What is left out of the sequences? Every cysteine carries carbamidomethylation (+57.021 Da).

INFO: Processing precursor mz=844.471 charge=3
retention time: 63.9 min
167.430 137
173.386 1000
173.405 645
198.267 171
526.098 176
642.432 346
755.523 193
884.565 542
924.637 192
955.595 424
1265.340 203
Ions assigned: 642.432 (y5), 755.523 (y6), 884.565 (y7), 955.595 (y8)
What it could be:
* VFLTDGLADSTELTLAEILQLLR [60%]
Neutral mass: 2530.391 Da

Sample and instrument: The sample was prepared from Ferrimicrobium acidiphilum DSM 19497. The sample: run type: fraction series; strain: DSM 19497; material: cells; fraction: basic reverse phase fraction 06. Cleaved with trypsin. Acquired on Orbitrap Fusion with HCD.